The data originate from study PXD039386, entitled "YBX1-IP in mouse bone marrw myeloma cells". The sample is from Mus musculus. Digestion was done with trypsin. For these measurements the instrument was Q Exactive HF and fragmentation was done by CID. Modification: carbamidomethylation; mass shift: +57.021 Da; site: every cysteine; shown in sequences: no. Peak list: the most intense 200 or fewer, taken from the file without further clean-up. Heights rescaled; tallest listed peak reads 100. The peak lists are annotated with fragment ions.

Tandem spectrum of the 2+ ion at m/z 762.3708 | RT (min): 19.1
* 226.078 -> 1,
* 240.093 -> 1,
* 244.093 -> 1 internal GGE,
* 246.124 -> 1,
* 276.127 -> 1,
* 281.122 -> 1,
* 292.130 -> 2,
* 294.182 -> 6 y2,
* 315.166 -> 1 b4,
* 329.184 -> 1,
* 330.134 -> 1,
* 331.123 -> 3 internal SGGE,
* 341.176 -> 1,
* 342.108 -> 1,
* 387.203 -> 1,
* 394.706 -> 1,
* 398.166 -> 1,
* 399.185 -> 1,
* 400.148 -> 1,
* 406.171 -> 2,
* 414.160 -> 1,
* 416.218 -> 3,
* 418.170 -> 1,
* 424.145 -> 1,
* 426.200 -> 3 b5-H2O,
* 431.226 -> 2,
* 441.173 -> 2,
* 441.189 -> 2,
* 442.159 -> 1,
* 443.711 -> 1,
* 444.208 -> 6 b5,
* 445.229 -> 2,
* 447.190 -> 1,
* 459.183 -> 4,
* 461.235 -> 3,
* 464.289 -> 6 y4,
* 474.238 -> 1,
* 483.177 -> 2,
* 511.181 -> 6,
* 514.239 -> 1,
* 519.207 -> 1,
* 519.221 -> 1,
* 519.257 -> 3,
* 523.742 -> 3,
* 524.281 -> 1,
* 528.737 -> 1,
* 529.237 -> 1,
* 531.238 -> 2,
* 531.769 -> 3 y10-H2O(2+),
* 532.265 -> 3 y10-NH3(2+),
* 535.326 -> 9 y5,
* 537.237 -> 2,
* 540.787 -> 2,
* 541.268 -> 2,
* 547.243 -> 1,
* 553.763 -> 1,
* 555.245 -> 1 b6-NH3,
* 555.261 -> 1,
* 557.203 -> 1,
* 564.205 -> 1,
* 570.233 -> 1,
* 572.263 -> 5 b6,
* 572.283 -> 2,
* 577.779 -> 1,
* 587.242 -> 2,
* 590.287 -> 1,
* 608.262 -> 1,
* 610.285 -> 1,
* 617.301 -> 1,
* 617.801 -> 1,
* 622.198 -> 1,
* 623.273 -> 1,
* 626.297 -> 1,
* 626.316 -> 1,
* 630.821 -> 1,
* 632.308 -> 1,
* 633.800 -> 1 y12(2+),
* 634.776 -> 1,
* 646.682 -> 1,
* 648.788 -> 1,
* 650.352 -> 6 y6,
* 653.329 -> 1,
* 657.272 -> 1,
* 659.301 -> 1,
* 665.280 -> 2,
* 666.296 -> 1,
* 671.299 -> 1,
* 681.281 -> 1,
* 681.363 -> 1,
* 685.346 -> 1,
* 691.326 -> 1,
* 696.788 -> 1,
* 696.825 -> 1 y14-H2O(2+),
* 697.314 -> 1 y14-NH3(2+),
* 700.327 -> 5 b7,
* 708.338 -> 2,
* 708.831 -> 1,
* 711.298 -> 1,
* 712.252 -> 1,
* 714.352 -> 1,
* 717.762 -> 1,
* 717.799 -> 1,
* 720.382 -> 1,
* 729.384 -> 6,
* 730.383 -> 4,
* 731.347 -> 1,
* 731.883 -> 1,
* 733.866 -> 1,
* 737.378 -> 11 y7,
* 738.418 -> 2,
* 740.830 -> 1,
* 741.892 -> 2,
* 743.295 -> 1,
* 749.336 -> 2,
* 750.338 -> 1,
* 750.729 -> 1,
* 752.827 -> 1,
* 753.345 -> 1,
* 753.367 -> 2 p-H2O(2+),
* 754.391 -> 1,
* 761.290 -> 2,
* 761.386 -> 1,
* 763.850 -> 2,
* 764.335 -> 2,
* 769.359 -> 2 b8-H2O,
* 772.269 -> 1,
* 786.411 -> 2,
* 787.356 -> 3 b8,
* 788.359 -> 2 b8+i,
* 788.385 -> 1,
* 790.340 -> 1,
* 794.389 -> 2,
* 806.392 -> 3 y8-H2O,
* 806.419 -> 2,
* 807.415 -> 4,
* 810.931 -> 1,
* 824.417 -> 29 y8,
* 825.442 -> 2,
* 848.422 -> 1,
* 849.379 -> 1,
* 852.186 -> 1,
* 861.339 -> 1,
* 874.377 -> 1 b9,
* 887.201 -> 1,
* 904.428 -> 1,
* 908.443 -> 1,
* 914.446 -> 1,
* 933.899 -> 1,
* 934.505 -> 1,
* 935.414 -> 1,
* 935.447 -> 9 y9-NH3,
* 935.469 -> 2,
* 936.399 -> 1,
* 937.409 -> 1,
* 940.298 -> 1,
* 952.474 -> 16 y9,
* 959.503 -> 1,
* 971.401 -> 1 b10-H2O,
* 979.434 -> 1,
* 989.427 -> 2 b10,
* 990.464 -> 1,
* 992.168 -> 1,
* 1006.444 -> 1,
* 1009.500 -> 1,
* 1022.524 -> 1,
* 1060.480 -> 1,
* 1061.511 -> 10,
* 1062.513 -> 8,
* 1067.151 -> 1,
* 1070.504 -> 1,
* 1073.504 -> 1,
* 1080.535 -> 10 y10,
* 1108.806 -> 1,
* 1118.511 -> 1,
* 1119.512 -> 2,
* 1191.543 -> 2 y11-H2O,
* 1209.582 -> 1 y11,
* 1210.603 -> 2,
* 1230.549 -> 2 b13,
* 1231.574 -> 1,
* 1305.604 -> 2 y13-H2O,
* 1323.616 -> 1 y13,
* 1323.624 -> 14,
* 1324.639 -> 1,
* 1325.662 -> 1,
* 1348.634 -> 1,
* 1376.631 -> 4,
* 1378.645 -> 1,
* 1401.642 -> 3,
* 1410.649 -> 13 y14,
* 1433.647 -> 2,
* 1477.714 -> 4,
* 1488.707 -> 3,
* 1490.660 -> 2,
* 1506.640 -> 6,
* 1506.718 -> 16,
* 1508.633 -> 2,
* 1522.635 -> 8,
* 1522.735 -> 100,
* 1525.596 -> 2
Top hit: LSGGEQQSSDAGLFK (very strong, 99%)
Modifications: none; Chemical formula: C64H102N18O25; Calculated mass: 1522.7264 Da; Mass error: +0.5 ppm; Matched intensity: 31%; Protein: RNA binding motif protein 6 (Rbm6, S4R1W5); Residues: 372-386; Species: Mus musculus; Stretches of unproven order: G12-L13, F14-K15